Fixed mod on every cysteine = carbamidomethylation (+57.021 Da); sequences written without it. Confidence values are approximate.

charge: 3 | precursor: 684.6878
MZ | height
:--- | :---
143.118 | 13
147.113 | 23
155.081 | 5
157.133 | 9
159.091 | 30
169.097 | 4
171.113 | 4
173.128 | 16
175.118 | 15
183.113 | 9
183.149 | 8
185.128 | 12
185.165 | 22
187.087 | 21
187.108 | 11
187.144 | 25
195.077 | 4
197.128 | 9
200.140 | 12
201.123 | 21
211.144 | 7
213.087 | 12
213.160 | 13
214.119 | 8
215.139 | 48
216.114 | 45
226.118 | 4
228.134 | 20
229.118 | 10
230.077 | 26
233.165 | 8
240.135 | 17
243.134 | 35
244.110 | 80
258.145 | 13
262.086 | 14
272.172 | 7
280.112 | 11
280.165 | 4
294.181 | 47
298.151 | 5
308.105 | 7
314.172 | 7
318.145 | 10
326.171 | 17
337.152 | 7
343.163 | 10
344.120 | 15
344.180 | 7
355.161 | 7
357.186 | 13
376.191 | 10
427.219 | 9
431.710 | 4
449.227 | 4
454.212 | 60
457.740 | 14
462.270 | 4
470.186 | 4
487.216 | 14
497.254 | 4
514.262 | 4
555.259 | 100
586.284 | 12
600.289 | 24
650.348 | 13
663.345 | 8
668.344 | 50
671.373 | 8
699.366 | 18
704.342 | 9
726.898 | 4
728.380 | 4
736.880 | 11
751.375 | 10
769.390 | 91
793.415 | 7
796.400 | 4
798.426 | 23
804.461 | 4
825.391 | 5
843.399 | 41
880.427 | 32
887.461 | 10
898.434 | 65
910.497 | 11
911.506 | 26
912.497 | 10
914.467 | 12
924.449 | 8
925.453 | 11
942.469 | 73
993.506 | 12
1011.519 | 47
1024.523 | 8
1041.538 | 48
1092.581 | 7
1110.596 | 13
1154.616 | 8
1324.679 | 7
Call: GWLNEKDVVLETLTCFK
Estimated confidence: 99%
Close rivals: n/a
Modifications: only the fixed ones
Elemental formula: C93H146N22O28S
Calculated monoisotopic mass: 2051.0398 Da
Cleavages seen: 13 of 16
From protein: Delta-aminolevulinic acid dehydratase (PTTT1_LOCUS27502, A0A8J9TEJ3)
Protein positions: 119-135
Order taken from the database: G1-W2, L3-E5
Peak identities: 147.113 -> y1, 159.091 -> imm(W), 185.165 -> internal VL-CO, 187.144 -> internal TL-CO, 197.128 -> internal TL-H2O, 200.140 -> internal LN-CO, 213.160 -> internal VL, 215.139 -> internal TL, 216.114 -> a2, 228.134 -> internal LN, 240.135 -> internal EK-H2O, 243.134 -> internal LE, 244.110 -> b2, 258.145 -> internal EK, 262.086 -> internal TC, 280.112 -> internal CF-CO, 294.181 -> y2, 308.105 -> internal CF, 314.172 -> internal DVV, 326.171 -> internal LET-H2O, 344.180 -> internal LET, 376.191 -> y6-H2O^2, 454.212 -> y3, 487.216 -> internal NEKD, 497.254 -> y8-H2O^2, 555.259 -> y4, 668.344 -> y5, 726.898 -> y12^2, 728.380 -> b6, 751.375 -> y6-H2O, 769.390 -> y6, 825.391 -> b7-H2O, 843.399 -> b7, 880.427 -> y7-H2O, 898.434 -> y7, 914.467 -> a8, 924.449 -> b8-H2O, 942.469 -> b8, 993.506 -> y8-H2O, 1011.519 -> y8, 1041.538 -> b9, 1092.581 -> y9-H2O, 1110.596 -> y9, 1154.616 -> b10, 1324.679 -> y11

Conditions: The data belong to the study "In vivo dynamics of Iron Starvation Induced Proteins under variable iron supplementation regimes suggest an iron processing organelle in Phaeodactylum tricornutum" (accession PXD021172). Derived from Phaeodactylum tricornutum. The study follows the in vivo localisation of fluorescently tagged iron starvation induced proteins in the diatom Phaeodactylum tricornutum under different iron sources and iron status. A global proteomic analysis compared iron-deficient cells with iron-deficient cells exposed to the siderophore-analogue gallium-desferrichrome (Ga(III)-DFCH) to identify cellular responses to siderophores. Conditions of this sample: material: cells. The sample was digested using trypsin. Measured on Q Exactive Plus.